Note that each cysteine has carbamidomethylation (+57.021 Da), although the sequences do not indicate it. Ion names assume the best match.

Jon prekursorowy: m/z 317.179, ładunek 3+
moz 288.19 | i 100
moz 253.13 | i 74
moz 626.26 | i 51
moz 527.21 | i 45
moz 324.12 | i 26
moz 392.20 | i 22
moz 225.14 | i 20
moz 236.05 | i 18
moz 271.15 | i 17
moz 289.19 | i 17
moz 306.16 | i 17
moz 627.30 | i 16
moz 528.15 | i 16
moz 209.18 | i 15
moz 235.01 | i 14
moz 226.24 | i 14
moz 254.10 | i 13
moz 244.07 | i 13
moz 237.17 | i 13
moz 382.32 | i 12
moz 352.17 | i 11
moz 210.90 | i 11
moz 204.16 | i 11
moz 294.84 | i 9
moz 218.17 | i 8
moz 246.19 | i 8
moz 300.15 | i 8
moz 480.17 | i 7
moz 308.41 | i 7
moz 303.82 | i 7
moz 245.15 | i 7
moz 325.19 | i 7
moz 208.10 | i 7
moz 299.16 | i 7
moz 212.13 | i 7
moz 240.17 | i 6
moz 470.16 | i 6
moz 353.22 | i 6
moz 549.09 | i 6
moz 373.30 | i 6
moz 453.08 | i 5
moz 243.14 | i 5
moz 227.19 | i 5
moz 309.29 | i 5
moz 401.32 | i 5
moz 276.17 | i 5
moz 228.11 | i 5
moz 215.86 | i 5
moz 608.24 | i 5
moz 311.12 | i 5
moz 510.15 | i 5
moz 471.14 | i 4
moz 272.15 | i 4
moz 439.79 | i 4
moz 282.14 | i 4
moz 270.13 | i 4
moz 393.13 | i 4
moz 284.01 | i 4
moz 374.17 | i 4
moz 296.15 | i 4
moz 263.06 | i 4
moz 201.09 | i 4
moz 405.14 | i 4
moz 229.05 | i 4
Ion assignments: y2 (288.19) | y3 (401.32) | y4 (470.16) | y4^2 (236.05) | y5 (527.21) | y6 (626.26) | y7^2 (382.32) | b3 (324.12) | b5 (480.17) | y2-NH3 (271.15) | b3-H2O (306.16) | y5 iso1 (528.15) | y6 iso1 (627.30)
Top hit: ADHVGS(-18.01)LLR
Confidence in the match: 0.90
Chemical formula: C41H68N14O12; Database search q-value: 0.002; Organism: Bacillus subtilis

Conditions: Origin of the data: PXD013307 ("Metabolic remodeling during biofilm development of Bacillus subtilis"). Sample: Bacillus subtilis subsp. subtilis NCIB 3610 = ATCC 6051 = DSM 10. Proteolysis: trypsin. Note that fragmentation was by HCD. Fragments were measured at unit resolution, so match them within 0.5 m/z.